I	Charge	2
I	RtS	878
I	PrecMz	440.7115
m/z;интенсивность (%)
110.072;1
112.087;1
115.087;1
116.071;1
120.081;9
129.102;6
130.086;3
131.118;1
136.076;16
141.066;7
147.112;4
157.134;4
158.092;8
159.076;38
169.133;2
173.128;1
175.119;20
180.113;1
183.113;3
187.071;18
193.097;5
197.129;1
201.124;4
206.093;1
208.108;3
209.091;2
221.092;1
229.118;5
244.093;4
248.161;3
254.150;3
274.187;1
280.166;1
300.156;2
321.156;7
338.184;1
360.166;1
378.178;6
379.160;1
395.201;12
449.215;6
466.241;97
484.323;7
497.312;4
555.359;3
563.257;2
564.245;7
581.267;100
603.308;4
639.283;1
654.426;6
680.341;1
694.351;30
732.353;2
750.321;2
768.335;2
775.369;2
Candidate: DAIDAGYR
Assignment confidence: 0.99
Mods: none | Monoisotopic mass: 879.4086 Da | Mass error: -0.2 ppm | Intensity explained: 81% | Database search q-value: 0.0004 | From protein: tRNA (guanine(26)-N(2))-dimethyltransferase (LOC552018, A0A7M7GNJ2) | Residues: 555-562 | Neutral mass: 879.408 Da | Residues whose order the peaks leave open: D1-A2
Fragment annotation: y5 at 581.267 | y4 at 466.241 | a2 at 159.076 | y6 at 694.351 | y1 at 175.119 | b2 at 187.071 | immonium Y at 136.076 | y3 at 395.201 | y1-17 at 158.092 | y2-17 at 321.156 | y5-17 at 564.245 | y4-17 at 449.215 | y3-17 at 378.178 | internal-ID at 229.118 | internal-GY-28 at 193.097 | internal-DAG at 244.093 | internal-ID-28 at 201.124 | b3 at 300.156 | y5-18 at 563.257 | y2 at 338.184 | internal-GY at 221.092 | immonium R-17 at 112.087

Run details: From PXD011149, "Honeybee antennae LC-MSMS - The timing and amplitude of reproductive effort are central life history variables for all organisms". The biological source of the sample is Apis mellifera. Proteolysis was carried out with trypsin. Instrument: Q Exactive.